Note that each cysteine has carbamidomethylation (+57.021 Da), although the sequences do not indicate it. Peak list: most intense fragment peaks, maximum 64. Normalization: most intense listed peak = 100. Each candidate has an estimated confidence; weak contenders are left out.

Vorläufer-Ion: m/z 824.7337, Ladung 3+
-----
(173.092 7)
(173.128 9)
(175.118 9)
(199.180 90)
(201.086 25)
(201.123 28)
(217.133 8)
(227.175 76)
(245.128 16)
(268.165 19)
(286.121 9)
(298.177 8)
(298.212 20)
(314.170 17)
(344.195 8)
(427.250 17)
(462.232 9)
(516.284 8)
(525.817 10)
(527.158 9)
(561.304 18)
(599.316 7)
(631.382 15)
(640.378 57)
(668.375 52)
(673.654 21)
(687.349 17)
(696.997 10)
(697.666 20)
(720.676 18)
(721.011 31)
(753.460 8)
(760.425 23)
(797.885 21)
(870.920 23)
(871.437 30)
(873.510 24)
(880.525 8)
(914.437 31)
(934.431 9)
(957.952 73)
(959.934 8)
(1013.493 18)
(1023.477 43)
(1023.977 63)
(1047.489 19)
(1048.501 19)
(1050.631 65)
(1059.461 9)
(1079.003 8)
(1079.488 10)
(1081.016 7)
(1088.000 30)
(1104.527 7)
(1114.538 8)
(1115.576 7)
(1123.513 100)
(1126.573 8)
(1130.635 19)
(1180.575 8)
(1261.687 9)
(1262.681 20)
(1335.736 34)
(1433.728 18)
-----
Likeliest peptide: LLAEMSSFCGDMEKLETNLRK
P(correct): 99%
Close rivals: n/a
Elemental formula: C104H174N28O35S3; Calculated mass: 2471.1859 Da; Error: -2.7 ppm; Explained intensity: 51%; Species: Homo sapiens; Order not fixed by the main ion series: F8-C9, G10-D11, E13-K14, T17-K21
Peak annotations: internal AE-CO at 173.092, a2 at 199.180, internal AE at 201.086, b2 at 227.175, b3 at 298.212, internal LAE at 314.170, b4 at 427.250, y5 at 631.382, y6 at 760.425, y14^2 at 870.920, y7 at 873.510, y15^2 at 914.437, y16^2 at 957.952, y17^2 at 1023.477, y17^2 13C at 1023.977, y18-H2O^2 at 1079.003, y18-NH3^2 at 1079.488, y18^2 at 1088.000, y19^2 at 1123.513, y9 at 1130.635, y10 at 1261.687, y12 at 1433.728

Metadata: The sample was prepared from Homo sapiens. Sample conditions: strain: K562; treatment: none (nuclear proteome); extract: nuclear extract, FASP digest; method: label-free, UPS2 spike-in. Digest: trypsin. The data were collected using HCD fragmentation.